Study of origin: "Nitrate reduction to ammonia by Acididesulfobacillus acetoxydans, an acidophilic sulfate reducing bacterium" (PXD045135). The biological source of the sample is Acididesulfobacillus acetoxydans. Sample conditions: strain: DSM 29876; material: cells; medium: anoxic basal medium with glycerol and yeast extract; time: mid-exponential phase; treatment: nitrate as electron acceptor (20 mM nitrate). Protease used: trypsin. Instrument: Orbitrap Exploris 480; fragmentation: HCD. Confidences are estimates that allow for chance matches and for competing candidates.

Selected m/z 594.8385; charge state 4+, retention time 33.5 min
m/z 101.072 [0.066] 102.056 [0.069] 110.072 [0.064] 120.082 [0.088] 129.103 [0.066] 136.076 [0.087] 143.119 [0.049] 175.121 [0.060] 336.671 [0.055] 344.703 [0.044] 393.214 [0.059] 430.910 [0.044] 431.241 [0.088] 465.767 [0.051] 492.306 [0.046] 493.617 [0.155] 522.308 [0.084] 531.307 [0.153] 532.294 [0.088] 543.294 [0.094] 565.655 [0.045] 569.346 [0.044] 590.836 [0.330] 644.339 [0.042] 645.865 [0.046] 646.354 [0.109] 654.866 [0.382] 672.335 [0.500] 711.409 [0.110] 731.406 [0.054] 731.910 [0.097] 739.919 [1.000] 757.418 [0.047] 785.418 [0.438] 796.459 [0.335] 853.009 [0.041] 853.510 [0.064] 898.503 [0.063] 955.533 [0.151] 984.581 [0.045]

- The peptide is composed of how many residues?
  Its length is 20 residues.

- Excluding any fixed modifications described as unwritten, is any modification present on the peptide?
  Nope.

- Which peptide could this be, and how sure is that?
  VRDTAELLGIQHLLERPPYR, probability 99%

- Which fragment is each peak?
  m/z 101.072: imm(Q)
m/z 102.056: imm(E)
m/z 110.072: imm(H)
m/z 120.082: b2-NH3^2+
m/z 136.076: imm(Y)
m/z 175.121: y1
m/z 336.671: b6^2+
m/z 344.703: y5^2+
m/z 393.214: b7^2+
m/z 465.767: y7^2+
m/z 493.617: y12^3+
m/z 522.308: y8^2+
m/z 531.307: y13^3+
m/z 532.294: y4
m/z 543.294: b5
m/z 590.836: y9^2+
m/z 644.339: a6
m/z 645.865: y10-H2O^2+
m/z 646.354: y10-NH3^2+
m/z 654.866: y10^2+
m/z 672.335: b6
m/z 711.409: y11^2+
m/z 731.406: y12-NH3^2+
m/z 739.919: y12^2+
m/z 785.418: b7
m/z 796.459: y13^2+
m/z 853.009: y14^2+
m/z 853.510: y14^2+ M+1
m/z 898.503: b8
m/z 955.533: b9

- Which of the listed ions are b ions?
  b5, b6, b7, b8 and b9.

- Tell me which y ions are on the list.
  y1, y4, y5, y7, y8, y9, y10, y11, y12, y13 and y14.

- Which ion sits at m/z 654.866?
  Ion y10^2+ is the peak at m/z 654.866: the last 10 residues (QHLLERPPYR), charge 2+.

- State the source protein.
  ABC transporter (DEACI_1323, A0A8S0X4A8), residues 128 to 147.